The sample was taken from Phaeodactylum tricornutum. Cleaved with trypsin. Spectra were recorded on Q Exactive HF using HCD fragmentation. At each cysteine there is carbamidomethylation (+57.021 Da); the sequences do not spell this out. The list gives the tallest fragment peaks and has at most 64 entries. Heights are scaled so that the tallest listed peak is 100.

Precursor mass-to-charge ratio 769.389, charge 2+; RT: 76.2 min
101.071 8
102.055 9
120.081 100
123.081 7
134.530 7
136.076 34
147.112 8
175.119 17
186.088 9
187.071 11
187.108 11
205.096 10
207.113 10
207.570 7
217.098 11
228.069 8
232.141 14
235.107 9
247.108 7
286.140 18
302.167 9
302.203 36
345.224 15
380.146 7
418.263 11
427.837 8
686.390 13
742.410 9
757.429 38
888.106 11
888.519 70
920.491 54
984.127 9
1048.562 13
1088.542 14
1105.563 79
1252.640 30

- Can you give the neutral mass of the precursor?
  First m/z − 1.00728, then × 2: 1536.763 Da.

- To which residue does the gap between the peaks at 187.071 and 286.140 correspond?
  The residue matching the gap of 99.069 is valine (V), residue mass 99.068.

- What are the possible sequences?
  {"ADVFGQYANLNLGR": "very high, 99%"}

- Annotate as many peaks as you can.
  175.119 y1, 232.141 y2, 345.224 y3, 686.390 y6, 757.429 y7, 920.491 y8, 1048.562 y9, 1105.563 y10, 1252.640 y11, 187.071 b2, 286.140 b3, 1088.542 y10-17, 186.088 internal GQ, 205.096 internal FG, 207.113 internal YA-28, 235.107 internal YA, 101.071 immonium Q, 120.081 immonium F, 136.076 immonium Y

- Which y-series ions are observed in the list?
  y1, y2, y3, y6, y7, y8, y9, y10 and y11.